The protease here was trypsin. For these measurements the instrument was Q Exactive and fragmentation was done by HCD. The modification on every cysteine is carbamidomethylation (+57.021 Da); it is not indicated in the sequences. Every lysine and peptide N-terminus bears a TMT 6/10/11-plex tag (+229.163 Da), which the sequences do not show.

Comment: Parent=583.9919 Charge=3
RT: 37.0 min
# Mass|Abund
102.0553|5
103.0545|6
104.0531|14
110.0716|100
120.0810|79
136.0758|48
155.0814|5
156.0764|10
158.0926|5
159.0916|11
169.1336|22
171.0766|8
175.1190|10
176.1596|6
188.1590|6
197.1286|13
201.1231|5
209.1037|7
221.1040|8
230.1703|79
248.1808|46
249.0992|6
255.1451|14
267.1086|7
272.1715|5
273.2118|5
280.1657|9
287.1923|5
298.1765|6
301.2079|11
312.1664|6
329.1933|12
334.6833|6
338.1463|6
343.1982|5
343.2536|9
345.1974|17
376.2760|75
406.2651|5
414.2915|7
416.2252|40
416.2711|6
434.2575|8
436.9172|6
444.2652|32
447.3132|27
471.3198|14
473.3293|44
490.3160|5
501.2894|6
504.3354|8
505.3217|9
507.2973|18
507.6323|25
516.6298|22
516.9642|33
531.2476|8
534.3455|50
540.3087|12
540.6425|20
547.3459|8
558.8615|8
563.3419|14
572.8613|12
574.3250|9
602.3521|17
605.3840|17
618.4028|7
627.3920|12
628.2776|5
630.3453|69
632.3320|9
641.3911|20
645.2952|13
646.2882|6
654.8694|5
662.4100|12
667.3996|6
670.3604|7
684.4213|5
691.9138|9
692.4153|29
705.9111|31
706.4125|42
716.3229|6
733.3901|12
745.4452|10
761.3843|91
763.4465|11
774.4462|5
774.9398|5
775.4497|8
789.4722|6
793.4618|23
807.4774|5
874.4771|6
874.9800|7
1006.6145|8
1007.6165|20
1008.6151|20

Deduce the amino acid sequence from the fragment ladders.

The precursor is at m/z 583.9919, its charge is 3+, and its neutral mass is 1748.954 Da.

y series, C-terminal end first, starting from the mass of water plus a proton (19.018):
y1 376.2760: +357.2582 = K(+229.16)
y2 447.3132: +71.0372 = A
y3 534.3455: +87.0323 = S
y4 605.3840: +71.0385 = A
y5 692.4153: +87.0313 = S
y6 793.4618: +101.0465 = T
Remainder from the last y ion to MH+: 956.50 = an unassigned stretch

The b series goes from the N-terminus, and its starting value is a proton (1.007):
b1 345.1974: +344.1901 = D with the terminal +229.16
b2 444.2652: +99.0678 = V
b3 630.3453: +186.0801 = W
b4 761.3843: +131.0390 = M

The complement of y 793.4618 lies 196.12 from b 761.3843: possibly P + V

Sequence with mass gaps: DVWM<196.12>TSASAK.

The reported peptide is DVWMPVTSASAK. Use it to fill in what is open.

- PV: calculated 196.121, observed 196.12
Peptide mass: 1748.954 Da (calculated).

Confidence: firm
Ions assigned: 104.0531: Imm-M; 159.0916: Imm-W; 230.1703: tag ion; 280.1657: int(PVT-18); 298.1765: int(PVT); 345.1974: b1; 376.2760: y1; 416.2711: a2; 444.2652: b2; 447.3132: y2; 534.3455: y3; 602.3521: a3; 605.3840: y4; 630.3453: b3; 692.4153: y5; 733.3901: a4; 761.3843: b4; 775.4497: y6-18; 793.4618: y6